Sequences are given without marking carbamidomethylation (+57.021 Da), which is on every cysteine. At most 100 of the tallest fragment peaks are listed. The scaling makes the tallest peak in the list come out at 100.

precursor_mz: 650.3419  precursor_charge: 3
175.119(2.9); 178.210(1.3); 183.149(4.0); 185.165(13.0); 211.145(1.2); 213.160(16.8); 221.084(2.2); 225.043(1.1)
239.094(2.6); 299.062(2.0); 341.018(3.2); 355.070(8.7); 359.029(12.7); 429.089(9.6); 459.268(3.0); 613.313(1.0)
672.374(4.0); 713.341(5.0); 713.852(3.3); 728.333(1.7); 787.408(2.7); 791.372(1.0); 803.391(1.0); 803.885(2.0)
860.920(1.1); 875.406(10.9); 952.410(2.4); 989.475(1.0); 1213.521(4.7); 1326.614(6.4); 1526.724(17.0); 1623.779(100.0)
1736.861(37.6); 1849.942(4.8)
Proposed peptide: VLLPTVLSMADDNVANVR plus a sodium ion in place of a proton (+21.982 Da), site not determined (0.90)
Measured neutral mass: 1948.004 Da
Annotated peaks: 175.119 is y1, 183.149 is LP-CO internal, 185.165 is a2, 211.145 is LP internal, 213.160 is b2, 459.268 is y4, 672.374 is y6, 713.341 is y13^2, 787.408 is y7, 803.391 is y15-H2O^2, 803.885 is y15-NH3^2, 1213.521 is y11, 1326.614 is y12, 1526.724 is y14, 1623.779 is y15, 1736.861 is y16, 1849.942 is y17

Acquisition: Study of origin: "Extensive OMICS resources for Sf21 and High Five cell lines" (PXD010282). The study's record names Spodoptera frugiperda and Trichoplusia ni. Conditions of this sample: strain: High Five; material: cells; extract: tryptic peptides, high pH reversed-phase prefractionated; method: MaxQuant Andromeda peak list, HCD FTMS. Proteolysis was carried out with trypsin. Multiply charged fragments may be listed at their singly charged m/z, since the data were charge-deconvoluted.